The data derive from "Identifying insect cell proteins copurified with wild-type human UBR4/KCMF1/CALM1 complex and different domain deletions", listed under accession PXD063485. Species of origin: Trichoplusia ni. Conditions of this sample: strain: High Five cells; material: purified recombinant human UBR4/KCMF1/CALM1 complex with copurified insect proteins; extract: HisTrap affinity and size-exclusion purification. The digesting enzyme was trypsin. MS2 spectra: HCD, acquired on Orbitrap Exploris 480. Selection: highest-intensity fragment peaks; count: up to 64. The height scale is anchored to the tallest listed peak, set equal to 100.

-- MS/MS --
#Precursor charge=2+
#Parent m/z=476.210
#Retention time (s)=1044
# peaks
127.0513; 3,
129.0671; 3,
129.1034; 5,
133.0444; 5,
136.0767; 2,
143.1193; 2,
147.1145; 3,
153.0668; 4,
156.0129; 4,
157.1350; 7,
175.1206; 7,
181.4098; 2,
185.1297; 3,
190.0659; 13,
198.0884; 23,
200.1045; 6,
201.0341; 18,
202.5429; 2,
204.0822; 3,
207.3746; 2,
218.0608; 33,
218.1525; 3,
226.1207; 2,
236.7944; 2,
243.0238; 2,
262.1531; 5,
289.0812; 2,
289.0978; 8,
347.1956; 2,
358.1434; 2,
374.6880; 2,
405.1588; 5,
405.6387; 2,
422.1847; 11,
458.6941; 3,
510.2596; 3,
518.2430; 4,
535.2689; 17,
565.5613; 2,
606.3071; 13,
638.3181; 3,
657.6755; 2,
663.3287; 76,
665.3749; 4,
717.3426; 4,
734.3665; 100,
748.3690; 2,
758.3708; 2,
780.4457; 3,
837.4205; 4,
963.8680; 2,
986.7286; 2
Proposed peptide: GC(+57.02)AGALC(+57.02)SR
Probability: 0.99
Modifications: carbamidomethylation on C2 and carbamidomethylation on C7 | Formula: C35H62N14O13S2 | Calculated monoisotopic mass: 950.4062 Da | Protein match: (E3-independent) E2 ubiquitin-conjugating enzyme (LOC113508721, A0A7E5X590) | Observed mass: 950.405 Da | Residues the ladder does not order: G1-C2
Fragment ions: 129.0671 is internal-AG, 133.0444 is C(cam) immonium, 157.1350 is internal-AL-CO, 175.1206 is y1, 185.1297 is internal-AL, 190.0659 is a2, 200.1045 is internal-AGA, 218.0608 is b2, 262.1531 is y2, 289.0978 is b3, 405.1588 is y3-NH3, 422.1847 is y3, 518.2430 is y4-NH3, 535.2689 is y4, 606.3071 is y5, 663.3287 is y6, 717.3426 is y7-NH3, 734.3665 is y7